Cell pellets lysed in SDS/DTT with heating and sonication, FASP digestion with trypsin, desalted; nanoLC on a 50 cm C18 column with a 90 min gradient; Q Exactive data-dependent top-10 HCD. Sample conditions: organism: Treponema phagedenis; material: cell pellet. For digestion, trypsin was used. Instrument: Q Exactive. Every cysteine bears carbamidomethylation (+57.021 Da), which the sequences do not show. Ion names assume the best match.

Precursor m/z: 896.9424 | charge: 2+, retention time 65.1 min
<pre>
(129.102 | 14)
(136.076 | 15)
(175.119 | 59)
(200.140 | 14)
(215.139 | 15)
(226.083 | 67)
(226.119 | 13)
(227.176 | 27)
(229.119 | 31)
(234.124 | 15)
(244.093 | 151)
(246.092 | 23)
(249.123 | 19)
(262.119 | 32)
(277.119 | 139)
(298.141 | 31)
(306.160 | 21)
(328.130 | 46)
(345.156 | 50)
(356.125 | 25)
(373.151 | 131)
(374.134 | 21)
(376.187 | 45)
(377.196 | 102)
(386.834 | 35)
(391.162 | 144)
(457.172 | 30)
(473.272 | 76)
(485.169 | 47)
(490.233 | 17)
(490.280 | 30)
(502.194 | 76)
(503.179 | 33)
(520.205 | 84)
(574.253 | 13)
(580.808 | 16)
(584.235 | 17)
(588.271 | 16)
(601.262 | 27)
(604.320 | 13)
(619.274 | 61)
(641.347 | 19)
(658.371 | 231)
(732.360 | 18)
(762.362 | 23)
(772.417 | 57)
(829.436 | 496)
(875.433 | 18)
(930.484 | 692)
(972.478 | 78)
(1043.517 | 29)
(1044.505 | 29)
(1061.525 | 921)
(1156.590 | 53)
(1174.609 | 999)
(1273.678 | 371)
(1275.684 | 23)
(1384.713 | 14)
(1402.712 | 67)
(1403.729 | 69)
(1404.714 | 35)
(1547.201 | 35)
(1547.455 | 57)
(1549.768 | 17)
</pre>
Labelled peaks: 1174.609 [y_11]; 1061.525 [y_10]; 930.484 [y_9]; 829.436 [y_8]; 1273.678 [y_12]; 658.371 [y_6]; 244.093 [b_2]; 391.162 [b_3]; 277.119 [int FE]; 373.151 [b_3-H2O]; 377.196 [y_3]; 520.205 [b_4]; 502.194 [b_4-H2O]; 1402.712 [y_13]; 226.083 [b_2-H2O]; 619.274 [b_5]; 175.119 [y_1]; 772.417 [y_7]; 1156.590 [y_11-H2O]; 376.187 [int FEV]; 503.179 [b_4-NH3]; 262.119 [int NF]; 229.119 [int EV]; 490.280 [y_4]; 1044.505 [y_10-NH3]; 1043.517 [y_10-H2O]; 601.262 [b_5-H2O]; 306.160 [y_2]; 374.134 [b_3-NH3]; 249.123 [int FE-CO]; 641.347 [y_6-NH3]; 732.360 [b_6]; 490.233 [int NFEV]; 234.124 [int NF-CO]; 1384.713 [y_13-H2O]
Sequences that fit:
1) ENFEVLMTGNPAIAMR, 99%
PTMs: none | Precursor mass error: +3.0 ppm | Bonds covered: 13 of 15 | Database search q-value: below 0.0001 | Source protein: Crp/Fnr family transcriptional regulator (FUT82_12825, A0A0B7H1V2)